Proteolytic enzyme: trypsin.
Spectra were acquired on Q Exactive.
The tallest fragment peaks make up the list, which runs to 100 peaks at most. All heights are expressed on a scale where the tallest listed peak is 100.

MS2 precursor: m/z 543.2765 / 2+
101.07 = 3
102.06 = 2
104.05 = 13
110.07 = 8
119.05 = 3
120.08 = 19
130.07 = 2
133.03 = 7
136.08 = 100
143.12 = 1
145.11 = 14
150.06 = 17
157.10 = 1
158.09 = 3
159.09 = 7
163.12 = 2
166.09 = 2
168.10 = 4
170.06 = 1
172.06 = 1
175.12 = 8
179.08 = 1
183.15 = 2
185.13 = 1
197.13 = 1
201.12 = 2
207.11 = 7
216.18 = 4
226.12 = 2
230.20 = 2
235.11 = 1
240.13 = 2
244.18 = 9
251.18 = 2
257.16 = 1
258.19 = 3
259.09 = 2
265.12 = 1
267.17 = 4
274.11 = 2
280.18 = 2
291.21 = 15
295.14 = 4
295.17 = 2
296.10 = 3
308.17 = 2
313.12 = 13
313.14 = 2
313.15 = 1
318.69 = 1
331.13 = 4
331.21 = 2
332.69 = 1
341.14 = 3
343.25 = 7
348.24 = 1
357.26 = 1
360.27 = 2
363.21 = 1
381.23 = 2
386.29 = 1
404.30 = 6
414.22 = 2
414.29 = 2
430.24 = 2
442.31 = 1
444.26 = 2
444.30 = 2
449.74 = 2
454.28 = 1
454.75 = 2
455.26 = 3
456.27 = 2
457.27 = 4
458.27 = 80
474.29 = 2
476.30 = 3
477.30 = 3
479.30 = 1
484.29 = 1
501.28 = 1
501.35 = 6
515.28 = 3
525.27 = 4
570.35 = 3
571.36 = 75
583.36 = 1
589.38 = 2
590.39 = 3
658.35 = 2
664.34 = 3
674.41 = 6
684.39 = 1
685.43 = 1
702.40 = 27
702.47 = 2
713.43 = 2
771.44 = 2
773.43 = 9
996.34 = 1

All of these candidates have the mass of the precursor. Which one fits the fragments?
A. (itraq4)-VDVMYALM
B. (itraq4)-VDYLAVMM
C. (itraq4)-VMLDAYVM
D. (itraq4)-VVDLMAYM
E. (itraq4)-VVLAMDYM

Candidate D, (itraq4)-VVDLMAYM. Totals of matched b and y ions: 3 for A, 2 for B, 2 for C, 8 for D and 5 for E.

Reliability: 99%
What each peak is: [(104.05, "M immonium"), (136.08, "Y immonium"), (145.11, "whole tag"), (150.06, "y1"), (207.11, "internal AY-CO"), (216.18, "a1"), (235.11, "internal AY"), (244.18, "b1"), (313.12, "y2"), (343.25, "b2"), (458.27, "b3"), (571.36, "b4"), (674.41, "a5"), (684.39, "b5-H2O"), (702.40, "b5"), (773.43, "b6")]